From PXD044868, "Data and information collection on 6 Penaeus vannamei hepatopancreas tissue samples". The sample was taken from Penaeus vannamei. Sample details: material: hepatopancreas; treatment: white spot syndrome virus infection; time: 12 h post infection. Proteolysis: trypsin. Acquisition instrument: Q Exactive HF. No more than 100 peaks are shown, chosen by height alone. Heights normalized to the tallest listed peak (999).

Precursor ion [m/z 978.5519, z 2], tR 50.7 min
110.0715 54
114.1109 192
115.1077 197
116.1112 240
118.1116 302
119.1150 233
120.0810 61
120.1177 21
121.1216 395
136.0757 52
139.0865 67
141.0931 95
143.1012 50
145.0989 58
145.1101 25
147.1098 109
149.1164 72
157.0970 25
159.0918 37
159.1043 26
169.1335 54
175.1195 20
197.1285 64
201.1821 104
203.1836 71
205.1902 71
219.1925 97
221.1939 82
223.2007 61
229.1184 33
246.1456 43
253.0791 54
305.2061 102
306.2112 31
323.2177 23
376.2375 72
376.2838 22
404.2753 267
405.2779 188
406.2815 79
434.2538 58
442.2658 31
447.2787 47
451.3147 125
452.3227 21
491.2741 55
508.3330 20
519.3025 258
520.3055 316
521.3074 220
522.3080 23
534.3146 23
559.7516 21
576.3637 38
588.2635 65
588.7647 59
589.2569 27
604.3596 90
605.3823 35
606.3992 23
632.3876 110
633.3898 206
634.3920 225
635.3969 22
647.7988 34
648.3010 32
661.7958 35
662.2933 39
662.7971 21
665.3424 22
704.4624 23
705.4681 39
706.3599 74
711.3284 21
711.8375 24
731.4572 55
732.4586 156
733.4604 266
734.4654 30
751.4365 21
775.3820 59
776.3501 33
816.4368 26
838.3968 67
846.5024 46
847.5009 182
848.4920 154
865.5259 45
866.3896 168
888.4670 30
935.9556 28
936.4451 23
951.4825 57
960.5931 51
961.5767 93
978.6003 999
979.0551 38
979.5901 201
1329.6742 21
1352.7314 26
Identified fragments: y1 +K(itraq8) 451.3147, y9 1352.7314, b1 +(itraq8)-E 434.2538, b2 +G 491.2741, b3 +L 604.3596, b5 +PD 816.4368, a3 576.3637, immonium Y 136.0757, reporter ion 114.1109, reporter ion 115.1077, reporter ion 116.1112, reporter ion 118.1116, reporter ion 119.1150, reporter ion 120.1177, reporter ion 121.1216, y1 isotope 452.3227
Candidate sequences:
1. (itraq8)-EGLPDLANYLDK(itraq8) (probable, 90%)
Calculated monoisotopic mass: 1955.0825 Da; Mass error: +3.4 ppm; Matched intensity: 23%; Bonds covered: 5 of 11; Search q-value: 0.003; Stretches of unproven order: P4-D5, L6-D11